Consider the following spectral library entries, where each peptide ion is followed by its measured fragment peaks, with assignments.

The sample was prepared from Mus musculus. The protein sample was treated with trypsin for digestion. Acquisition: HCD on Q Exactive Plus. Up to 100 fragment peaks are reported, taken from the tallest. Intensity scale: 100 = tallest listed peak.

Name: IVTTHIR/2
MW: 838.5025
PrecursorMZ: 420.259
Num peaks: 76
60.045 1
67.001 1
69.070 4
69.703 2
69.707 4
70.066 10
72.081 25 imm V
74.061 3 imm T
84.045 3
84.081 4
86.097 100 imm L/I
101.071 2
102.055 2
104.053 3
110.071 8 imm H
112.087 1 imm R-NH3
129.102 5
130.086 3
136.076 4
141.102 1
147.112 4
157.097 1
158.092 1 y1-NH3
159.112 2
167.081 3
173.128 2 int VT-CO
175.119 12 y1
185.092 2
185.165 62 a2
187.089 2
201.123 3 int VT
213.135 4
213.159 15 b2
233.094 1
235.093 1
239.113 1 int TH
251.149 1 int HI
254.652 2 y4-H2O^2+
257.160 1
263.658 4 y4^2+
283.165 2
288.202 5 y2
290.122 2
296.135 1
305.177 2 y5-H2O^2+
314.181 8 y5^2+
319.174 3
322.151 1 int TTH-H2O
340.160 4 int TTH
345.706 1
354.712 2 y6-H2O^2+
363.715 6 y6^2+
373.204 1
385.705 3
402.243 1
408.234 2 y3-NH3
411.251 1 p-H2O^2+
411.749 1
425.261 9 y3
447.232 1
453.247 2 int TTHI
526.309 14 y4
563.233 2
565.321 1
578.270 3
583.329 4
591.335 1
609.345 3 y5-H2O
610.332 5 y5-NH3
627.356 79 y5
637.341 1
652.339 1
673.349 2
708.418 2 y6-H2O
709.407 1
726.424 15 y6
Confidence: 99%

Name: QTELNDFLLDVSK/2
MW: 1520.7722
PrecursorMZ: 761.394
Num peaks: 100
110.071 17
120.081 60 imm F
129.066 10
129.102 52 y1-H2O
130.086 30 y1-NH3
136.075 25
140.070 36
147.113 51 y1
175.119 18
183.113 20
184.108 24
185.092 39
185.164 10
187.108 13 int VS
187.144 9
195.076 21
197.128 25
199.180 20 int LL-CO
200.102 9
200.139 17 int LN-CO
202.118 18 a2
211.107 15
212.102 48 b2-H2O
213.087 31 b2-NH3
215.138 24 int EL-CO
216.134 18 y2-H2O
227.175 14 int LL
228.134 82 int LN
229.154 9
230.078 12 int ND
230.113 38 b2
234.144 100 y2
242.150 14
243.133 28 int EL
246.181 13
261.159 13 int FL
272.123 16
276.135 14
296.124 13
296.196 14
323.134 11
324.118 29
333.212 47 y3
341.145 34 b3-H2O
341.216 11
342.128 37 b3-NH3
342.200 14 int LLD
343.160 12 int LND
357.176 12 int ELN
359.158 17 b3
371.191 12
376.187 16 int DFL
377.145 26 int NDF
389.217 10
409.249 12
427.218 10
445.206 11
448.240 84 y4
455.218 11 b4-NH3
473.201 12
489.273 13 int DFLL
490.226 17 int LNDF
522.327 13
561.324 65 y5
568.268 11 b5-H2O
586.288 9 b5
604.300 12
650.389 11
674.408 41 y6
683.299 29 b6-H2O
684.284 35 b6-NH3
718.337 13
744.376 10
752.388 43 p-H2O^2+
756.467 9
817.406 15
821.475 42 y7
830.364 23 b7-H2O
831.350 14 b7-NH3
866.948 10
867.452 14
899.447 9
923.481 10
923.996 15
925.516 29
936.502 41 y8
943.445 24 b8-H2O
973.545 13
1021.469 12
1021.957 10
1033.525 17 y9-NH3
1050.546 69 y9
1054.557 37
1163.631 28 y10
1165.617 11
1171.558 35 b10-H2O
1173.552 9
1183.600 36
1292.677 28 y11
1296.681 20
Confidence: 99%

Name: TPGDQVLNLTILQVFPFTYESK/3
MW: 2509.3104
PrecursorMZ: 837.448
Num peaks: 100
173.128 22
175.119 32
183.114 7
183.149 7
185.128 7
187.144 27 int LT-CO
197.128 21 int LT-H2O
199.107 7 b2
199.179 12 int IL-CO
200.139 12
211.143 13
215.139 30 int LT
217.134 10 int FP-CO
227.102 31
227.175 24 int IL
228.134 27 a3
234.144 11 y2
235.107 13
242.149 42 int LQ
243.133 7
244.165 7
245.129 14 int FP
249.124 7 int FT
258.145 6
261.159 6
265.116 6 int TY
288.203 9
302.151 8
311.172 12
328.164 8 int PFT-H2O
346.177 13 int PFT
355.235 6 int ILQ
372.225 9
413.205 6
423.223 23
436.211 10 y7^2+
468.246 9
469.751 7
502.756 10
503.265 10
511.268 57
520.274 12
526.247 24 y4
545.307 8
549.298 6
550.295 6
567.809 36
590.318 6
594.294 7
598.281 25 b6
610.319 22 int PGDQVL
614.314 6 y10-H2O^2+
621.376 6
627.300 25 y5
632.328 10
638.291 7
643.394 6
703.357 9
711.366 25 b7
724.360 7
749.400 7
772.431 7
774.364 7 y6
785.342 9
808.383 8 b8-NH3
810.381 12
817.383 9
819.419 6
824.499 12
825.412 31 b8
871.421 100 y7
878.444 10
900.485 8 y15^2+
917.457 12
920.472 11 b9-H2O
924.422 12
938.478 9 b9
942.531 35
954.438 8
1000.467 9 y8-H2O
1004.541 12
1018.482 90 y8
1021.532 90 b10-H2O
1025.508 7
1037.496 9
1038.537 7
1039.538 29 b10
1040.576 10
1088.599 8
1117.556 38 y9
1134.608 12 b11-H2O
1135.608 13 b11-NH3
1152.619 13 b11
1209.583 10
1212.601 8
1228.592 13 y10-NH3
1230.600 9
1243.446 13
1342.516 10
1358.688 13 y11
Confidence: 99%